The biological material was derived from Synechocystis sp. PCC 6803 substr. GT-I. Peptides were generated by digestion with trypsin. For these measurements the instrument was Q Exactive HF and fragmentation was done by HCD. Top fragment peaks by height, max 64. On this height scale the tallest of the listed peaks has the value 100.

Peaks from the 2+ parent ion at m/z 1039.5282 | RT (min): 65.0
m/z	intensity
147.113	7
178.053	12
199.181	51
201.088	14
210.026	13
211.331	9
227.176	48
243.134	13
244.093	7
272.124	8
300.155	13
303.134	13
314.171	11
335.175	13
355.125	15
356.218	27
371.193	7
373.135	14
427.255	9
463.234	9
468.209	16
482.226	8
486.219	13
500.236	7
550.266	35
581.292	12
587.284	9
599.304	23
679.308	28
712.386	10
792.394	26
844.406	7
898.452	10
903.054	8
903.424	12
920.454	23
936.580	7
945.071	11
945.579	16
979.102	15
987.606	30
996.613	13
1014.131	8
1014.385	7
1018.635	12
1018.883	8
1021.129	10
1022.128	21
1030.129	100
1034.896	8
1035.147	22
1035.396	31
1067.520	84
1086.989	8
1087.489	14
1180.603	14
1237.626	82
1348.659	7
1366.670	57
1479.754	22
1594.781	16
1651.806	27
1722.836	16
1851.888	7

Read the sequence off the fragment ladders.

The neutral mass of the precursor (m/z 1039.5282, 2+) is 2077.042 Da.

With water plus a proton (19.018) as the starting point, the y ladder from the C-terminus reads:
y1 147.113: +128.095 = K
y3 335.175: +188.062 = maybe G + M, or S + T; order not shown
y4 463.234: +128.059 = Q
y5 550.266: +87.032 = S
y6 679.308: +129.042 = E
y7 792.394: +113.086 = L/I
y8 920.454: +128.060 = Q
y9 1067.520: +147.066 = F
y10 1180.603: +113.083 = L/I
y11 1237.626: +57.023 = G
y12 1366.670: +129.044 = E
y13 1479.754: +113.084 = L/I
y14 1594.781: +115.027 = D
y15 1651.806: +57.025 = G
y16 1722.836: +71.030 = A
y17 1851.888: +129.052 = E
MH+ minus the last y ion: 226.16 = perhaps L/I + L/I

b ladder as read from the N-terminus, with a proton (1.007) as the base:
b2 227.176: +226.169 = perhaps L/I + L/I
b3 356.218: +129.042 = E
b4 427.255: +71.037 = A
b6 599.304: +172.049 = maybe D + G; order not shown
b7 712.386: +113.082 = L/I
b 898.452: +186.066 = maybe W, or A + D, or E + G; order not shown

These steps get as far as {226.169}EAGDLEGLFQLESQ{188.062}K, leaving the gaps open. I and L are not distinguished.

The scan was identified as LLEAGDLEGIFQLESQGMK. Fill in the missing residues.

226.169 Da is LL, whose residues add up to 226.168.
188.062 Da is GM, whose residues add up to 188.062.
Calculated mass 2077.040 Da; observed 2077.042 Da.

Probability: 0.99
Fragment matches: 147.11 -> y1, 199.18 -> a2, 201.09 -> internal-EA, 227.18 -> b2, 243.13 -> internal-LE, 244.09 -> internal-AGD, 300.16 -> internal-LEG, 314.17 -> internal-LEA, 335.18 -> y3, 356.22 -> b3, 371.19 -> internal-QLE, 373.14 -> internal-EAGD, 427.26 -> b4, 463.23 -> y4, 550.27 -> y5, 581.29 -> b6-18, 599.30 -> b6, 679.31 -> y6, 712.39 -> b7, 792.39 -> y7, 898.45 -> b9, 903.42 -> y8-17, 920.45 -> y8, 1067.52 -> y9, 1180.60 -> y10, 1237.63 -> y11, 1348.66 -> y12-18, 1366.67 -> y12, 1479.75 -> y13, 1594.78 -> y14, 1651.81 -> y15, 1722.84 -> y16, 1851.89 -> y17